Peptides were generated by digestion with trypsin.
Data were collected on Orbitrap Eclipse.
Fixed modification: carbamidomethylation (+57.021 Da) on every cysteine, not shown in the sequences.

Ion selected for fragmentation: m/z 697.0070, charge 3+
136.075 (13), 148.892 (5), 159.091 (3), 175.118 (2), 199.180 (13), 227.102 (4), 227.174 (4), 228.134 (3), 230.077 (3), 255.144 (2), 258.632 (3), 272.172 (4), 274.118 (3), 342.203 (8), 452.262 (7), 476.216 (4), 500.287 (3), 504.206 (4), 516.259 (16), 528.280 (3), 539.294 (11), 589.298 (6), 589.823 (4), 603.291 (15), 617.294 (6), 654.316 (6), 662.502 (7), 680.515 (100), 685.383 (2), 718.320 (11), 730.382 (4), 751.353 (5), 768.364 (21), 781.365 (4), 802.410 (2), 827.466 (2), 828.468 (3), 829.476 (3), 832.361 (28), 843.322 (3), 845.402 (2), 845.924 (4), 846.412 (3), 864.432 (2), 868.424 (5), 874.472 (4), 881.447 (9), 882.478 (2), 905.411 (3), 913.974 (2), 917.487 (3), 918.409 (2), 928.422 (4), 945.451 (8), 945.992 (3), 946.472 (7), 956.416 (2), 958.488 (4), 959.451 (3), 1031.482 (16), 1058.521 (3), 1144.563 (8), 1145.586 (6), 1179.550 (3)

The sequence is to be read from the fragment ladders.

Precursor record: m/z 697.0070 | charge 3+ | neutral mass 2087.999 Da.

Start at 19.018 (water plus a proton) and follow the y series from the C-terminus:
y1 175.118: +156.100 = R
y2 272.172: +97.054 = P
y4 516.259: +244.087 = a gap that may be D + E, or M(+15.99) + P (this step gives no order)
y5 603.291: +87.032 = S
y6 718.320: +115.029 = D
y7 832.361: +114.041 = N
y8 945.451: +113.090 = L/I
y9 1058.521: +113.070 = L/I
From the final y ion to the full peptide (MH+): 1030.49 = a gap, not read here

b ions, from the N-terminus, starting at a proton (1.007):
b2 227.174: +226.167 = maybe L/I + L/I
b3 342.203: +115.029 = D
b4 528.280: +186.077 = W
b? 868.424: +340.144 = a gap, not read here
b? 1031.482: +163.058 = Y
b? 1144.563: +113.081 = L/I

Together the steps give [gap 226.167]DW[gap 340.144]YLLNDS[gap 244.087]PR, with each open stretch written as its mass. I and L are not distinguished.

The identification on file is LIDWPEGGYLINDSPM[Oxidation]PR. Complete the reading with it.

LI accounts for the 226.167 gap (calc. 226.168).
PEGG accounts for the 340.144 gap (calc. 340.138).
PM[Oxidation] accounts for the 244.087 gap (calc. 244.088).
Calculated mass 2087.999 Da; observed 2087.999 Da.

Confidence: confident
Annotation: 136.075 Imm-Y, 159.091 Imm-W, 175.118 y1+, 199.180 a2+, 227.174 b2+, 255.144 y2-NH3+, 258.632 y4++, 272.172 y2+, 342.203 b3+, 452.262 y4-CH4SO+, 500.287 a4+, 504.206 internal PEGGY, 516.259 y4+, 528.280 b4+, 539.294 y5-CH4SO+, 603.291 y5+, 617.294 internal PEGGYL, 654.316 y6-CH4SO+, 718.320 y6+, 768.364 y7-CH4SO+, 781.365 y14++, 832.361 y7+, 868.424 b8+, 881.447 y8-CH4SO+, 928.422 y8-NH3+, 945.451 y8+, 1031.482 b9+, 1058.521 y9+, 1144.563 b10+